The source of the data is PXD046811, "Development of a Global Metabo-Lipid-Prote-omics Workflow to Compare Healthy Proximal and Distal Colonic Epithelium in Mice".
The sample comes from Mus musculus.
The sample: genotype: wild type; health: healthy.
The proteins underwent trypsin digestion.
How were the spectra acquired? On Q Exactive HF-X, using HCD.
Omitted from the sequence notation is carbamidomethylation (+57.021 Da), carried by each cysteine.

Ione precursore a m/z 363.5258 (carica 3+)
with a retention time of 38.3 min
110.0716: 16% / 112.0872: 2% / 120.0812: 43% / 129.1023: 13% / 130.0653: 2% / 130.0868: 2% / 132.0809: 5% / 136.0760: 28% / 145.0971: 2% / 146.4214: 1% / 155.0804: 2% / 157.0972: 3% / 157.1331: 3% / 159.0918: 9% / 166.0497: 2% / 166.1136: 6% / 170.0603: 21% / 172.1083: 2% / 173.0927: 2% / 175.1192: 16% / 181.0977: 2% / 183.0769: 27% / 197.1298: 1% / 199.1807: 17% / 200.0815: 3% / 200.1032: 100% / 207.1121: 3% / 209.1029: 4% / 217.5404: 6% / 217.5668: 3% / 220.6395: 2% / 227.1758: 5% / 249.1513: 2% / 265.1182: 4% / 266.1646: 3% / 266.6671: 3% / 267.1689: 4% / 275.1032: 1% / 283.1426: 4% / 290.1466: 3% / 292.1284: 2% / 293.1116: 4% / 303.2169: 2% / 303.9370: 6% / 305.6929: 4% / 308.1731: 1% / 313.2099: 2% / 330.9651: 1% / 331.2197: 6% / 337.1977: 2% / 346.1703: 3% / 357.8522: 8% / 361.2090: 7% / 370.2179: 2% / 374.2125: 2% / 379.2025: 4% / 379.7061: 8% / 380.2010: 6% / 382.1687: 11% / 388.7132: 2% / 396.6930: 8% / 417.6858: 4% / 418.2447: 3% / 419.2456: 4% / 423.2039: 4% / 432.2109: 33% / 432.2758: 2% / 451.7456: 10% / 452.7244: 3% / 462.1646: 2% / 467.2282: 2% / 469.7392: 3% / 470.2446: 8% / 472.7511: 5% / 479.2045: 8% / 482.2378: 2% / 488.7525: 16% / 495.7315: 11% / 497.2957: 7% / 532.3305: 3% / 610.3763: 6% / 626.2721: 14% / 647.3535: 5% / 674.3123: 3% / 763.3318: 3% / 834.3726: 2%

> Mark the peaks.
[(175.1192, "y1 +R"), (303.2169, "y2 +K"), (220.6395, "y3²⁺ +H"), (497.2957, "y4 +G"), (249.1513, "y4²⁺"), (610.3763, "y5 +L"), (305.6929, "y5²⁺"), (370.2179, "y6²⁺ +E"), (451.7456, "y7²⁺ +Y"), (361.2090, "y6-H2O²⁺"), (357.8522, "precursor-NH3³⁺"), (110.0716, "imm H"), (112.0872, "imm R-NH3"), (136.0760, "imm Y"), (159.0918, "imm W")]

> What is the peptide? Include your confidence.
* WYELGHKR, 99%
Likely interfering peptide: VGVAHFGSCR (3+, m/z 363.85): b2 157.0972, y4 479.2045, y5 626.2721, y6 763.3318, y7 834.3726